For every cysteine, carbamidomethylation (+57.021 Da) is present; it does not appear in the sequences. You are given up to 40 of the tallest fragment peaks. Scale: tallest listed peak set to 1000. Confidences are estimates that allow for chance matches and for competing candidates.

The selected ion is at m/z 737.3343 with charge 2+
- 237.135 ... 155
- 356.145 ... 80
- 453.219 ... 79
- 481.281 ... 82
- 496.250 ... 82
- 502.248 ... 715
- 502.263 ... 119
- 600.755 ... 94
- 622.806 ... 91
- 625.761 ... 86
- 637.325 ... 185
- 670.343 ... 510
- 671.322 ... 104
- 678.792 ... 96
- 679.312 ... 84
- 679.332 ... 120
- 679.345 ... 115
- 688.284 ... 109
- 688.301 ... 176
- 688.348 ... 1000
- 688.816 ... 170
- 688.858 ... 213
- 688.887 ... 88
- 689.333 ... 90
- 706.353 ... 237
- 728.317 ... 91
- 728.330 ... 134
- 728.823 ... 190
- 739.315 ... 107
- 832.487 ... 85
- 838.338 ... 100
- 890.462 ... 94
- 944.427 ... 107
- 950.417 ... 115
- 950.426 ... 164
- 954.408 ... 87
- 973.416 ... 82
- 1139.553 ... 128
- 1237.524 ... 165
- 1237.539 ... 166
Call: VHSEAIS[Phospho]PAPEEK (0.90)
Chemical formula: C60H97N16O25P; Monoisotopic mass: 1472.6548 Da; Precursor error: -0.5 ppm; Bonds covered: 5 of 12; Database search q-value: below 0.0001; Source protein: Uncharacterized protein KIAA1671 (KIAA1671, Q9BY89); Position in protein: 743-755
Peaks accounted for: 502.248: y(4) | 670.343: y(6) +PA | 950.426: y(8) +IS[Phospho] | 1237.539: y(11) +SEA | 237.135: b(2) +VH | 637.325: b(6) | 1139.553: y(11)-H3PO4 | 678.792: y(12)-H2O++ | 706.353: b(7)-H3PO4 | 954.408: b(9)-H2O | 688.348: precursor-H3PO4++ | 728.330: precursor-H2O++ | 728.823: precursor-NH3++ | 356.145: PEE internal

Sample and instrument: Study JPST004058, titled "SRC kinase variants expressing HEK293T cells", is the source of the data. Sampled organism(s): Homo sapiens. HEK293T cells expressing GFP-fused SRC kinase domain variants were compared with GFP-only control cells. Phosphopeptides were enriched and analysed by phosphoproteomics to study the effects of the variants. Sample conditions: strain: HEK293T; material: cell lysate; extract: TiO2 phosphopeptide enrichment; genotype: GFP only (control). The digestion used trypsin.